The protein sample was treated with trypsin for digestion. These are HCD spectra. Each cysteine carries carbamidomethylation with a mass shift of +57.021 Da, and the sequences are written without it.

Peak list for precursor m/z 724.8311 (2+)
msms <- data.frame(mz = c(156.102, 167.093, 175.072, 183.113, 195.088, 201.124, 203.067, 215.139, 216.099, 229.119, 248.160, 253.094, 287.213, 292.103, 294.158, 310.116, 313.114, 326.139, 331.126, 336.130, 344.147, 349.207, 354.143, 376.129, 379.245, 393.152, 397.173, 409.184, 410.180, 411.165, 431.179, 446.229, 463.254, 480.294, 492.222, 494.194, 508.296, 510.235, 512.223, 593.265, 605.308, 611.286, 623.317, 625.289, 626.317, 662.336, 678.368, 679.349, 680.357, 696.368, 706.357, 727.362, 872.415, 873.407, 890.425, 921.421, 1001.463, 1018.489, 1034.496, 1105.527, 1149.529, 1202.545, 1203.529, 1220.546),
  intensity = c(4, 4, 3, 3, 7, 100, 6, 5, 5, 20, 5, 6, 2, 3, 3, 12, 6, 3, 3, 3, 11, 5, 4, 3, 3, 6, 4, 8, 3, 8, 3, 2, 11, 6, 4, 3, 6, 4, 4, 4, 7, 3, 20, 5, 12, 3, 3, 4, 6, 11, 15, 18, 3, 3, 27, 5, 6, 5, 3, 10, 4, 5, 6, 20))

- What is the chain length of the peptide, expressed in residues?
  It contains 12 residues.

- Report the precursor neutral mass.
  With 1.00728 as the proton mass, (m/z − 1.00728) × 2 = 1447.648 Da.

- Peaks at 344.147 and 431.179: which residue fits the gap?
  The interval measures 87.032 and matches serine (S), residue mass 87.032.

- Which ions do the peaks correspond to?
  y2 +TK 248.160
y3 +T 349.207
y4 +N 463.254
y5 +Y 626.317
y6 +T 727.362
y7 +Y 890.425
y8 +Q 1018.489
y9 +S 1105.527
y10 +D 1220.546
b2 +DI 229.119
b3 +D 344.147
b4 +S 431.179
y4-NH3 446.229
y7-H2O 872.415
y7-NH3 873.407
y8-NH3 1001.463
y10-H2O 1202.545
y10-NH3 1203.529
b3-H2O 326.139
a2 201.124
int DS-CO 175.072
int DS 203.067
int SQ 216.099
int DSQ-H2O 313.114
int DSQ 331.126

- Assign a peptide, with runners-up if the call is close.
  DIDSQYTYNTTK (99%)

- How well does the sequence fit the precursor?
  The theoretical m/z is 724.8306, which gives an error of +0.7 ppm.

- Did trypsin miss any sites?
  Zero missed sites.

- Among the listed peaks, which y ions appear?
  y2, y3, y4, y5, y6, y7, y8, y9 and y10.

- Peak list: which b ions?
  b2, b3 and b4.